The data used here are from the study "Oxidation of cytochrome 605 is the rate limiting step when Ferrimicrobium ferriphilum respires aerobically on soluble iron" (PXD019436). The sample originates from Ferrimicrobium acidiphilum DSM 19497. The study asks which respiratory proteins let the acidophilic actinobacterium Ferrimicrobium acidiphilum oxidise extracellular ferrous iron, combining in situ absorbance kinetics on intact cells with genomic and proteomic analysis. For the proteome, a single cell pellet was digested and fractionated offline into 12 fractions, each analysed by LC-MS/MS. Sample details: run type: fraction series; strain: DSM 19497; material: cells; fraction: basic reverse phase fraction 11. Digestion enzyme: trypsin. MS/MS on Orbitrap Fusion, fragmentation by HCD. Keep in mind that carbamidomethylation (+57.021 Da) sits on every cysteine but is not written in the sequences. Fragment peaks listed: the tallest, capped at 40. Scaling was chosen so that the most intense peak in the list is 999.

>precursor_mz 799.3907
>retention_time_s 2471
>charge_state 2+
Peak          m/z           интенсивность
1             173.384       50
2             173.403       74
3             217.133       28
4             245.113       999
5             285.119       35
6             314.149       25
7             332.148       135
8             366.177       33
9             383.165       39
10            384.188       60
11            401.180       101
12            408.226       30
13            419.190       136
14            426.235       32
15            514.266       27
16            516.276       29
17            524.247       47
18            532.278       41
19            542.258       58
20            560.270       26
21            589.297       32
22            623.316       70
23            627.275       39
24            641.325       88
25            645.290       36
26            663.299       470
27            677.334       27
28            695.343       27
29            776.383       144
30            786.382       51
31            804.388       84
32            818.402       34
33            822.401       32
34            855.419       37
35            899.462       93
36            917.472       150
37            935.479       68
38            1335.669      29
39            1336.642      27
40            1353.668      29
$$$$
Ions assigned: 245.113 (y2), 285.119 (b4-H2O), 332.148 (y3), 384.188 (b5-H2O), 419.190 (internal PFSS), 542.258 (b7-H2O), 560.270 (b7), 641.325 (b8-H2O), 645.290 (y6-H2O), 663.299 (y6), 776.383 (y7), 804.388 (b9-H2O), 822.401 (b9), 917.472 (b10-H2O), 935.479 (b10), 1335.669 (b14-H2O), 1353.668 (b14)
Leading candidate: GGTSVGTVYLPFSSPE - strong
Mods: none; Formula: C72H108N16O25; Theoretical neutral mass: 1596.7672 Da; Explained intensity: 72%; Backbone bonds with an ion: 5 of 15; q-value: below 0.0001; Species: Ferrimicrobium acidiphilum; Cleavage: one end was not made by the enzyme